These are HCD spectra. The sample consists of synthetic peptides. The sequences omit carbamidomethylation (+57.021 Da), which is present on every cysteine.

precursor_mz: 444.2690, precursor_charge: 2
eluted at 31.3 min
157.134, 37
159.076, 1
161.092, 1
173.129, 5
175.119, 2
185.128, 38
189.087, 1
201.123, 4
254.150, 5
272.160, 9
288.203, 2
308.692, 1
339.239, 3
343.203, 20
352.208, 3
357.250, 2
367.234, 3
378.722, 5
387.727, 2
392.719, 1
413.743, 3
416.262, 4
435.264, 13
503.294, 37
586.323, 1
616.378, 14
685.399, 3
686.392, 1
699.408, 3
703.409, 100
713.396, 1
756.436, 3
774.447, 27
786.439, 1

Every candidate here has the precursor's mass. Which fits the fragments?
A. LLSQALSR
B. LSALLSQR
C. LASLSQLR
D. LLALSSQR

C: LASLSQLR. Counting the matched b and y ions gives 3 for A, 8 for B, 12 for C and 3 for D.

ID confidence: 99%
Peak annotations: {"175.119": "y1 +R", "288.203": "y2 +L", "416.262": "y3 +Q", "503.294": "y4 +S", "616.378": "y5 +L", "308.692": "y5(2+)", "703.409": "y6 +S", "352.208": "y6(2+)", "774.447": "y7 +A", "387.727": "y7(2+)", "185.128": "b2 +LA", "272.160": "b3 +S", "685.399": "y6-H2O", "343.203": "y6-H2O(2+)", "756.436": "y7-H2O", "378.722": "y7-H2O(2+)", "254.150": "b3-H2O", "367.234": "b4-H2O", "157.134": "a2", "435.264": "precursor-H2O(2+)", "159.076": "int(AS)", "173.129": "int(SL-CO)", "201.123": "int(SL)"}